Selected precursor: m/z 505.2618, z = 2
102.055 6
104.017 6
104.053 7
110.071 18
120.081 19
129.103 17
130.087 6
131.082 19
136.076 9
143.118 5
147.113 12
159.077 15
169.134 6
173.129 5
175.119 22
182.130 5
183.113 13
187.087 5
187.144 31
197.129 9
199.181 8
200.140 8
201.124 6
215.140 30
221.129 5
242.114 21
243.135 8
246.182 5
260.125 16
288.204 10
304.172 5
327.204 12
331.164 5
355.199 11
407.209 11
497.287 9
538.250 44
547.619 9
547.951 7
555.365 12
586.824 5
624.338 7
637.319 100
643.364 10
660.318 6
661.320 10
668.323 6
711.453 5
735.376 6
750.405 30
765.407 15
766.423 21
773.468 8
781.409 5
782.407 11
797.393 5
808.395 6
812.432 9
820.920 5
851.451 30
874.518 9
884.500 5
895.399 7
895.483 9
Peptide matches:
* SATIVMMTR [0.99]
PTMs: none
Error: -0.6 ppm
Intensity explained: 49%
Bonds covered: 6 of 8
Species: Homo sapiens
Marked peaks: 104.053 imm. M; 131.082 a2+; 159.077 b2+; 175.119 y1+; 187.144 int(TI-CO); 197.129 int(TI-H2O); 215.140 int(TI); 242.114 b3-H2O+; 260.125 b3+; 355.199 b4-H2O+; 407.209 y3+; 538.250 y4+; 637.319 y5+; 750.405 y6+; 851.451 y7+

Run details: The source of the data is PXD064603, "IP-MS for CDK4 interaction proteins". Species of origin: Homo sapiens. Recorded for this sample: strain: HEK-293T; material: cells; genotype: Flag empty vector; treatment: anti-Flag immunoprecipitation; time: 48 h after transfection; extract: Flag M2-agarose pull-down, SDS-PAGE. enzyme=trypsin. Fragmentation: HCD; instrument: Orbitrap Fusion Lumos.